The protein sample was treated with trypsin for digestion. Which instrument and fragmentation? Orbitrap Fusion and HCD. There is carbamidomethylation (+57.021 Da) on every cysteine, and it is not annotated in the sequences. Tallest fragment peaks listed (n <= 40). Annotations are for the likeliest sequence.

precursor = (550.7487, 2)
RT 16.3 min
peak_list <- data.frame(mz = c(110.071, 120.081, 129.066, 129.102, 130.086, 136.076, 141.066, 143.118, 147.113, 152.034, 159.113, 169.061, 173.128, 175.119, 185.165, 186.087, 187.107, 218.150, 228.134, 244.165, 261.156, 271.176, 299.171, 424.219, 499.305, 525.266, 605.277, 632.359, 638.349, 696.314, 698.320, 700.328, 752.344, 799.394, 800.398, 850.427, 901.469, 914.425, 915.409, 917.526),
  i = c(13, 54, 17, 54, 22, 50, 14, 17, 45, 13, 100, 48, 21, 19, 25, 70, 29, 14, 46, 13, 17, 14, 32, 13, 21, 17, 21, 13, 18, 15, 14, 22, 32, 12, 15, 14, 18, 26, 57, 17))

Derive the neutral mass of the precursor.
1099.483 Da, calculated as (m/z − 1.00728) × 2.

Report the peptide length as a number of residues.
9 residues long.

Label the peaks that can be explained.
147.113 y1 +K | 218.150 y2 +A | 605.277 y5 +EEE | 752.344 y6 +F | 915.409 y7 +Y | 186.087 b2 +GQ | 129.102 y1-H2O | 130.086 y1-NH3 | 169.061 b2-NH3 | 120.081 imm F | 136.076 imm Y

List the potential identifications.
GQYFEEEAK (confidence 0.99)
Probable co-eluting peptide: SVEM[+15.9949]LTYNK/2 at m/z 550.77, with 187.107 b2 | 261.156 y2 | 424.219 y3 | 525.266 y4 | 638.349 y5 | 914.425 y7